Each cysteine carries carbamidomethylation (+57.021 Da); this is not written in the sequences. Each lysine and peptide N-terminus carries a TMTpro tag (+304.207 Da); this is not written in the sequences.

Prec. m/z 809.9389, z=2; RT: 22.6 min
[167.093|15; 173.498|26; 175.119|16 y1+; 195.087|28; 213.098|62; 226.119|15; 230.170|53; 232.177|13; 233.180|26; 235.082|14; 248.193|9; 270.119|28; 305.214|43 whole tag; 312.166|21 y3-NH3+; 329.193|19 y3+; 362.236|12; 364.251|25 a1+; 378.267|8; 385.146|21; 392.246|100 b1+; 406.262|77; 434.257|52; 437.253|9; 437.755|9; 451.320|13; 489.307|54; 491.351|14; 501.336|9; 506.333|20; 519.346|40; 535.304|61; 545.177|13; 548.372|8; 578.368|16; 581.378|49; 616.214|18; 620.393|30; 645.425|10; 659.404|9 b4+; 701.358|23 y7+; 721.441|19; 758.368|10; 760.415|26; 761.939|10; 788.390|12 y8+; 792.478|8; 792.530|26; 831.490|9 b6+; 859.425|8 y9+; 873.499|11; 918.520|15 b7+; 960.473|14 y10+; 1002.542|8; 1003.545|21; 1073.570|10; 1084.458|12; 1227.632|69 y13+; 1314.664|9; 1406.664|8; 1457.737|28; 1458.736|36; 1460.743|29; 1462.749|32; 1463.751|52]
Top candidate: SPGLTASPTSSPGR, firm, 99%
Mods: only the fixed ones
Formula: C62[13C]7H116N18[15N]2O24
Error: -0.9 ppm
Backbone bonds with an ion: 7 of 13
Measured neutral mass: 1617.863 Da

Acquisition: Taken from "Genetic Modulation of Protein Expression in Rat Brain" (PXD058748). Sample: Rattus norvegicus. Protein digestion was performed with trypsin. These are HCD spectra acquired on Orbitrap Fusion.